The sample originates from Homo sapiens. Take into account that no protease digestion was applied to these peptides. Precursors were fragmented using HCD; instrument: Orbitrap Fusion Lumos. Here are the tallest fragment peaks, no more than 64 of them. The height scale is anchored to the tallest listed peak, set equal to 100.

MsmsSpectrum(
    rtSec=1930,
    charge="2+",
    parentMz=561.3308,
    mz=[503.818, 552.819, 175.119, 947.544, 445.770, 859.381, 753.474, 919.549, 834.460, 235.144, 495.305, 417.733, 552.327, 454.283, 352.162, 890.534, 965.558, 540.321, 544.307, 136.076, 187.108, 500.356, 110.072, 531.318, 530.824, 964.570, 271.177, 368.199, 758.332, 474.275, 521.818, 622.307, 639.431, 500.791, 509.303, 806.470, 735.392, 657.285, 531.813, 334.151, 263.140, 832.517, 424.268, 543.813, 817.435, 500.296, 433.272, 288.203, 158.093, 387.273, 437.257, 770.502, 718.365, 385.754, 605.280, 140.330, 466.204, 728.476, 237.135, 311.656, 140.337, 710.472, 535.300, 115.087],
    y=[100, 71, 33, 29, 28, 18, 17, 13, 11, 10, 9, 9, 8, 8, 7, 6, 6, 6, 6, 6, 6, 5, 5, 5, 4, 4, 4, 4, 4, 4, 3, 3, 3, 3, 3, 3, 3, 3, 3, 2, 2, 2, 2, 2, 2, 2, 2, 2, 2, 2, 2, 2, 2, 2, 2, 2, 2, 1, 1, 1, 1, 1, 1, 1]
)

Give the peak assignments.
175.12	y1 +R
288.20	y2 +I
387.27	y3 +V
500.36	y4 +I
770.50	y6 +NR
385.75	y6^2+
454.28	y7^2+ +H
503.82	y8^2+ +V
352.16	b3 +DVH
466.20	b4 +N
622.31	b5 +R
311.66	b5^2+
735.39	b6 +I
368.20	b6^2+
834.46	b7 +V
417.73	b7^2+
947.54	b8 +I
474.28	b8^2+
158.09	y1-NH3
271.18	y2-NH3
639.43	y5-NH3
753.47	y6-NH3
890.53	y7-NH3
445.77	y7-NH3^2+
495.31	y8-NH3^2+
334.15	b3-H2O
605.28	b5-NH3
718.37	b6-NH3
817.44	b7-NH3
187.11	a2
806.47	a7
919.55	a8
552.33	prec-H2O^2+
552.82	prec-NH3^2+
237.14	internal-VH
110.07	H immonium

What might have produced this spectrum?
DVHNRIVIR, 99%

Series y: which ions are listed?
y1, y2, y3, y4, y6, y7 and y8.